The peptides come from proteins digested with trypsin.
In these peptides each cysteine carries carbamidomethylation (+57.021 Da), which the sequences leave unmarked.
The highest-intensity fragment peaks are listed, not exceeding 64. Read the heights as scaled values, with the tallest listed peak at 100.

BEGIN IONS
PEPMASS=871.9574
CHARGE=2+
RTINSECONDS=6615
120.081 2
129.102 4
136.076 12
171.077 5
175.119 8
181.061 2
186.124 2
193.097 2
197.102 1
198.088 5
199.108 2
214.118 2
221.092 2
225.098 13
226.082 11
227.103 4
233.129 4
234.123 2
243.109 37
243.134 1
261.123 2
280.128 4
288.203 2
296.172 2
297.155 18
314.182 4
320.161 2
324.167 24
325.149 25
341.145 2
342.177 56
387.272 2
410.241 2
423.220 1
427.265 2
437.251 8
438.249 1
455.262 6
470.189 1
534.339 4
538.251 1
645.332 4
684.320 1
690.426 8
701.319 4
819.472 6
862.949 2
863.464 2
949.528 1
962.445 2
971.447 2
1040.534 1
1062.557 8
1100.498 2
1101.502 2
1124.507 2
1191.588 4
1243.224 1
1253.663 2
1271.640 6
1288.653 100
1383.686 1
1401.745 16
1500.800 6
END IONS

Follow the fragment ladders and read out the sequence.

Precursor m/z 871.9574 at 2+ works out to 1741.900 Da neutral mass.

The y-ion series, read from the C-terminus, with a start of 19.018 (water plus a proton):
y1 175.119: +156.101 = R
y2 288.203: +113.084 = L/I
y3 387.272: +99.069 = V
y4 534.339: +147.067 = F
y? 690.426: +156.087 = a gap, perhaps R, or G + V
y? 819.472: +129.046 = E
y? 1062.557: +243.085 = a gap, perhaps D + Q, or E + N, or G + W
y? 1191.588: +129.031 = E
y? 1288.653: +97.065 = P
y? 1401.745: +113.092 = L/I
y? 1500.800: +99.055 = V
From the last y ion to the intact peptide (MH+): 242.11 = a gap, perhaps E + L/I, or N + Q

b series (read from the N-terminus; start 1.007, a proton):
b2 243.109: +242.102 = a gap, perhaps N + Q
b3 342.177: +99.068 = V
b4 455.262: +113.085 = L/I

Combined: {242.102}VLPE{243.085}E{156.087}FVLR. These steps give only the mass of each gap. Read L as L or I.

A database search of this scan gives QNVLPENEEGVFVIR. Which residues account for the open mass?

242.102 Da is QN, whose residues add up to 242.102.
243.085 Da is NE, whose residues add up to 243.086.
156.087 Da is GV, whose residues add up to 156.090.
Peptide mass: 1741.900 Da (calculated).

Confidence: almost certain
Matched peaks:
- 120.081: imm. F
- 175.119: y1
- 186.124: internal-NV-CO
- 199.108: internal-PE-CO
- 214.118: internal-NV
- 225.098: b2-H2O
- 226.082: b2-NH3
- 227.103: internal-PE
- 243.109: b2
- 288.203: y2
- 314.182: a3
- 324.167: b3-H2O
- 325.149: b3-NH3
- 341.145: internal-PEN
- 342.177: b3
- 387.272: y3
- 410.241: y7(2+)
- 427.265: a4
- 437.251: b4-H2O
- 455.262: b4
- 470.189: internal-PENE
- 534.339: y4
- 690.426: y6
- 819.472: y7
- 862.949: parent-H2O(2+)
- 1062.557: y9
- 1191.588: y10
- 1271.640: y11-NH3
- 1288.653: y11
- 1401.745: y12
- 1500.800: y13